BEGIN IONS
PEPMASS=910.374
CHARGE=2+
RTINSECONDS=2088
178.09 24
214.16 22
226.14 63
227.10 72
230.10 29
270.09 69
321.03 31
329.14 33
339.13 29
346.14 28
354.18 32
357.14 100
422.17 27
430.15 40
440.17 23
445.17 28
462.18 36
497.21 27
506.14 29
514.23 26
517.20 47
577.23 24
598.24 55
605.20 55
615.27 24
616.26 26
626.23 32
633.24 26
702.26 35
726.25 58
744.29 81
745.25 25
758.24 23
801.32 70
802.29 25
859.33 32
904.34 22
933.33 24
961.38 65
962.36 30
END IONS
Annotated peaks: 859.33 = y9, 214.16 = b3 +VGG, 445.17 = b5 +AC[Carbamidomethyl], 605.20 = b6 +C[Carbamidomethyl], 702.26 = b7 +P, 801.32 = b8 +V, 961.38 = b9 +C[Carbamidomethyl], 226.14 = y2-H2O, 577.23 = a6, 933.33 = a9, 802.29 = b8 isotope, 962.36 = b9 isotope
Potential peptides:
1. VGGAC[Carbamidomethyl]C[Carbamidomethyl]PVC[Carbamidomethyl]PGDSTGTQP (0.90)
Mods: carbamidomethylation on C5, carbamidomethylation on C6 and carbamidomethylation on C9; Molecular formula: C71H114N22O28S3; Calculated monoisotopic mass: 1818.7335 Da; Explained intensity: 31%; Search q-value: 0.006; Measured neutral mass: 1818.733 Da; Order taken from the database: V1-G3, A4-C5, P10-P18

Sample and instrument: Cleaved with trypsin. The experiment used HCD for fragmentation. Expect fragment mass errors of up to 0.5 m/z.